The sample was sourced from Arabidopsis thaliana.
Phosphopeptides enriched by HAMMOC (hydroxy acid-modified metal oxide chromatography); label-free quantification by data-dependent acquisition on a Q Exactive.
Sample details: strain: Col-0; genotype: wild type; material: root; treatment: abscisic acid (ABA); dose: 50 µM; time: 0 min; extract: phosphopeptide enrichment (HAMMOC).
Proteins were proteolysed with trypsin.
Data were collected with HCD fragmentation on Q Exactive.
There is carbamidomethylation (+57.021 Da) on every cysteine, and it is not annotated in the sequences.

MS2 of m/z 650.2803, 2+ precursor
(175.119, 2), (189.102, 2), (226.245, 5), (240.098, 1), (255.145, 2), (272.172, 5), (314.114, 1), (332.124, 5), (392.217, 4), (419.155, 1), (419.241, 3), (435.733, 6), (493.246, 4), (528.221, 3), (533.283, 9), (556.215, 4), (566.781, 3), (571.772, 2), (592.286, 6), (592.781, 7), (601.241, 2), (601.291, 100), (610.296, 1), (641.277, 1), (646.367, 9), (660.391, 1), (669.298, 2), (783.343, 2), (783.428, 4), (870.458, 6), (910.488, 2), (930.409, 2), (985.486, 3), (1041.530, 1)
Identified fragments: 175.119 -> y1; 272.172 -> y2; 419.241 -> y3; 533.283 -> y4; 646.367 -> y5; 783.428 -> y6; 392.217 -> y6^2; 870.458 -> y7; 435.733 -> y7^2; 985.486 -> y8; 493.246 -> y8^2; 566.781 -> y9^2; 255.145 -> y2-NH3; 332.124 -> b3-H3PO4; 419.155 -> b4-H3PO4; 556.215 -> b5-H3PO4; 669.298 -> b6-H3PO4; 783.343 -> b7-H3PO4; 930.409 -> b8-H3PO4; 601.291 -> prec-H3PO4^2; 641.277 -> prec-H2O^2
Best candidate: S[Phospho]FDSHLNFPR (0.99)
Mods: phosphorylation on S1; Elemental formula: C55H79N16O19P; Cleavages seen: 9 of 9; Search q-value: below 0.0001; Stretches of unproven order: none